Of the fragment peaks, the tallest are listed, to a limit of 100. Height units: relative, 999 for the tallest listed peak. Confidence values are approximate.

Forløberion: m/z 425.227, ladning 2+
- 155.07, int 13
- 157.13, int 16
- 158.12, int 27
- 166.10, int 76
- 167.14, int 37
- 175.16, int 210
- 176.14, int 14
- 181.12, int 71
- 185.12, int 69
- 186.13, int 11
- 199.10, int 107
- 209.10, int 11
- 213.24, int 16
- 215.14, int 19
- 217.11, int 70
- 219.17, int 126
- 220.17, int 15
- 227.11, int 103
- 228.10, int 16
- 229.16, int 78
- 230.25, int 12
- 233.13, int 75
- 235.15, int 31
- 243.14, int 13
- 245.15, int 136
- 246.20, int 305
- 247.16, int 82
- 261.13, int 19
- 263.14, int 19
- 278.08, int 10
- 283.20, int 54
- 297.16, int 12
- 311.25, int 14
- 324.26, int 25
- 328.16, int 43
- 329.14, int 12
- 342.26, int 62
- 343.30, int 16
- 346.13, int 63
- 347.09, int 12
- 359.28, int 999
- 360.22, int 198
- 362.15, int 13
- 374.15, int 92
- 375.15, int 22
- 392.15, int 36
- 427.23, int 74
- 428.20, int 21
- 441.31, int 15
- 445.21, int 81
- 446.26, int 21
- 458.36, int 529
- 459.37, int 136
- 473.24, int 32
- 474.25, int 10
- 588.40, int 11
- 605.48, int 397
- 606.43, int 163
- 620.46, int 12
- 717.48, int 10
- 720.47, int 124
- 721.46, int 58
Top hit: EDFVLAR
ID confidence: 99%
Calculated monoisotopic mass: 848.4392 Da; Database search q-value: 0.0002; Observed mass: 848.439 Da; Order taken from the database: none
What each peak is: 158.12 (y1-NH3), 175.16 (y1), 217.11 (a2), 227.11 (b2-H2O), 229.16 (y2-NH3), 245.15 (b2), 246.20 (y2), 342.26 (y3-NH3), 359.28 (y3), 360.22 (y3 13C), 374.15 (b3-H2O), 392.15 (b3), 458.36 (y4), 459.37 (y4 13C), 473.24 (b4-H2O), 474.25 (b4-H2O 13C), 605.48 (y5), 606.43 (y5 13C), 720.47 (y6), 721.46 (y6 13C)

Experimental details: Recorded for this sample: organism: enrichment culture (Acetobacterium wieringae and Comamonas sp.); material: cells; medium: H2/bicarbonate minimal medium; treatment: isoprene; time: 10 days. The protein sample was treated with trypsin for digestion. These are HCD spectra acquired on Orbitrap Fusion Lumos. Low-resolution MS/MS; allow 0.5 m/z on fragment masses.